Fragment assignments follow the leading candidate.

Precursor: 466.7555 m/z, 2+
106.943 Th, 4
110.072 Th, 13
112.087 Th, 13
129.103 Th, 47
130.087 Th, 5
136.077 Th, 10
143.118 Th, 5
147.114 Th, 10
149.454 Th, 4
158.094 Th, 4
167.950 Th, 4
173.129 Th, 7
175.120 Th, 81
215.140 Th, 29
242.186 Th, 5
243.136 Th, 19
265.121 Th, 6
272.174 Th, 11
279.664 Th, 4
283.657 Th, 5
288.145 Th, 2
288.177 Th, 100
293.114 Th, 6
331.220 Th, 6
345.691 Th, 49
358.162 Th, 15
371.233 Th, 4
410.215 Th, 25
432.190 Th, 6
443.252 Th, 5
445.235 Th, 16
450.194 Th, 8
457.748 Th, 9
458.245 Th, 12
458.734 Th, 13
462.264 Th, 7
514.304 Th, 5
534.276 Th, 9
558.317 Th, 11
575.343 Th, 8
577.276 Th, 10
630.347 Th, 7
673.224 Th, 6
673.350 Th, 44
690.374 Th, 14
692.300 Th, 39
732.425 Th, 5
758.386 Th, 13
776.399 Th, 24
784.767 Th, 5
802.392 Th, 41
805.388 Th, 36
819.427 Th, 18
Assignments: 175.120 -> y1, 331.220 -> y2, 462.264 -> y3, 575.343 -> y4, 288.177 -> y4++, 690.374 -> y5, 345.691 -> y5++, 819.427 -> y6, 410.215 -> y6++, 243.136 -> b2, 358.162 -> b3, 758.386 -> b6, 158.094 -> y1-NH3, 445.235 -> y3-NH3, 558.317 -> y4-NH3, 279.664 -> y4-NH3++, 673.350 -> y5-NH3, 802.392 -> y6-NH3, 215.140 -> a2, 457.748 -> precursor-H2O++, 458.245 -> precursor-NH3++, 112.087 -> imm(R-NH3)
Best match: IEDIMRR [confident, 99%]
Formula: C38H69N13O12S; Mass error: +5.9 ppm; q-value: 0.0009; Neutral mass: 931.496 Da

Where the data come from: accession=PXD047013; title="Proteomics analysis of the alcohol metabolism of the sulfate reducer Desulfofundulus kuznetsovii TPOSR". The sample was prepared from Desulfofundulus sp. TPOSR. Conditions of this sample: strain: TPOSR (DSM 110707); genome: GCF_011393055.1; material: cells; treatment: lactate (20 mM) as electron donor; time: mid-exponential phase. Digestion enzyme: trypsin. The instrument in this experiment was Orbitrap Exploris 480; ions were fragmented by HCD.